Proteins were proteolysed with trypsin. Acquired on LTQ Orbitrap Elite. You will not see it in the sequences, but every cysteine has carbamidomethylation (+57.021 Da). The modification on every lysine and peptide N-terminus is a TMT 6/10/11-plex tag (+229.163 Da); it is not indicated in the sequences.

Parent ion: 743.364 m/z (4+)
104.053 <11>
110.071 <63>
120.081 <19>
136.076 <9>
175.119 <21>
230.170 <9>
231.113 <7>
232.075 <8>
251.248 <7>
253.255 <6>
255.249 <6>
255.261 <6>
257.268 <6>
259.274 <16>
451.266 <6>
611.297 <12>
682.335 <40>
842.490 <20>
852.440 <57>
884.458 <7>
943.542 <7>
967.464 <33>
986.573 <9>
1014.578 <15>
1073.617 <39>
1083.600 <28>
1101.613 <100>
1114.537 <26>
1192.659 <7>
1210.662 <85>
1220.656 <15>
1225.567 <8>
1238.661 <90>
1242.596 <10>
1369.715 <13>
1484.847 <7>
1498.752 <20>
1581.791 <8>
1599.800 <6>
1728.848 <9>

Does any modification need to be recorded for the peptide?
None to report.

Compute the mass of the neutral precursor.
2969.427 Da, calculated as (m/z − 1.00728) × 4.

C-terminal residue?
Arginine [R].

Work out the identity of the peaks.
| m/z | ion |
|---|---|
| 1101.613 | b8+ |
| 1238.661 | b9+ |
| 110.071 | imm H |
| 852.440 | y7+ |
| 682.335 | y5+ |
| 1073.617 | a8+ |
| 967.464 | y8+ |
| 1083.600 | b8-H2O+ |
| 1114.537 | y9+ |
| 175.119 | y1+ |
| 842.490 | b5+ |
| 1498.752 | b11+ |
| 120.081 | imm F |
| 1220.656 | b9-H2O+ |
| 1014.578 | b7+ |
| 1369.715 | b10+ |
| 611.297 | y4+ |
| 104.053 | imm M |
| 1242.596 | y10+ |
| 136.076 | imm Y |
| 230.170 | cleaved tag |
| 1728.848 | b13+ |
| 1581.791 | b12-H2O+ |
| 232.075 | int. AC |
| 1225.567 | y10-NH3+ |
| 943.542 | b6+ |
| 451.266 | y3+ |
| 1599.800 | b12+ |

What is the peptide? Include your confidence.
VLREDTASHMETEQFDGIACYLR
Reliability: near certain
Competing matches: n/a

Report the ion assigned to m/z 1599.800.
m/z 1599.800 corresponds to b12+, i.e. the first 12 residues (VLREDTASHMET), charge 1+.

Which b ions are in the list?
b5, b6, b7, b8, b9, b10, b11, b12 and b13.

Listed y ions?
y1, y3, y4, y5, y7, y8, y9 and y10.